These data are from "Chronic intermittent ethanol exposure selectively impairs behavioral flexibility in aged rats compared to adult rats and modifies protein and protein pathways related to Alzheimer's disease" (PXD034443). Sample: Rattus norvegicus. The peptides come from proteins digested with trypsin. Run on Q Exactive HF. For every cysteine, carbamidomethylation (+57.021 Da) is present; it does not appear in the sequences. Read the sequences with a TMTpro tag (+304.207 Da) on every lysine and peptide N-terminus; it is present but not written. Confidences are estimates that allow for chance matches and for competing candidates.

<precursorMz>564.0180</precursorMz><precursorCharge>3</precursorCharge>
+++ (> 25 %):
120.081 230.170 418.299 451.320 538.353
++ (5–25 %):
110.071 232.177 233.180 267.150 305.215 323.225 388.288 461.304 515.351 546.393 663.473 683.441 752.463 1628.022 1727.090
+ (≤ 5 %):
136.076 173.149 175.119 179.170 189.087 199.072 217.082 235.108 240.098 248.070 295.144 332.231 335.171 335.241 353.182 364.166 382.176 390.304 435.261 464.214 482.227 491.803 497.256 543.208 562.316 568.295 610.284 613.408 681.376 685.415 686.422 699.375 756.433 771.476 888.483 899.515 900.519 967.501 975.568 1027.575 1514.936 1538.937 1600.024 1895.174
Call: LPPASEQVIK (0.99)
Formula: C65[13C]14H134N14[15N]4O21 | Explained intensity: 43% | Bond coverage: 6 of 9 | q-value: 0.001 | Measured neutral mass: 1689.032 Da | Order not fixed by the main ion series: P3-A4, S5-E6, V8-I9
Labelled peaks: y1 (451.320), y3 (663.473), b1 (418.299), b2 (515.351), b4 (683.441), b6 (899.515), b7 (1027.575), y2-H2O (546.393), b5-H2O (752.463), a1 (390.304), int. PPAS (353.182), int. PPASE (482.227), int. PPASEQ (610.284), intact tag (305.215)